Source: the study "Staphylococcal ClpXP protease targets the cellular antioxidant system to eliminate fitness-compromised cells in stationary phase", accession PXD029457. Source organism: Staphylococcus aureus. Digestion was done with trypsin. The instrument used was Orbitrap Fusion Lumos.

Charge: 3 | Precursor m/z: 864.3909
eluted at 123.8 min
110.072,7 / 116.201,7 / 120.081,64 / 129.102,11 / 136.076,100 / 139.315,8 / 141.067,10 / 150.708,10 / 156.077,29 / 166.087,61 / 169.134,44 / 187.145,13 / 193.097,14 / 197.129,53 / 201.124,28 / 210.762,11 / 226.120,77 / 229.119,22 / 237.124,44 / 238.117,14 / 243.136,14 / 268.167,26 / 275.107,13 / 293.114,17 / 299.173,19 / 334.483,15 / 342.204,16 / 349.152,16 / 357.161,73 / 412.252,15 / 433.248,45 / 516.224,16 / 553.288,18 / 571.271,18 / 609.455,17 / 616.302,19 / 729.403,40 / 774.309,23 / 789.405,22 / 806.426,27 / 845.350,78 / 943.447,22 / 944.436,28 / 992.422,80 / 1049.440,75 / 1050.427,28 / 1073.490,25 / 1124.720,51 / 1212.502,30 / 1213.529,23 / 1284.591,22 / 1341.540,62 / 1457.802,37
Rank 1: YHDADATAFGYEYGQIPQMPVAF, 90%
Modifications: none | Source protein: 5'-methylthioadenosine/S-adenosylhomocysteine nucleosidase (mtnN, Q99TQ0) | Observed mass: 2590.151 Da | Specificity: one end was not made by the enzyme | Residues whose order the peaks leave open: Y1-T7, Y13-I16, P17-M19, P20-V21
Peaks accounted for: immonium Y 136.076; b9 992.422; b8 845.350; internal-PQ 226.120; b10 1049.440; internal-PQM 357.161; immonium F 120.081; b12 1341.540; y1 166.087; internal-PV 197.129; y4 433.248; internal-PV-28 169.134; y2 237.124; b11 1212.502; internal-PVA 268.167; b7 774.309; b22^2 1213.529; y7 789.405; internal-GQI 299.173; internal-YE 293.114; internal-YGQ 349.152; b10-18^2 516.224; immonium H 110.072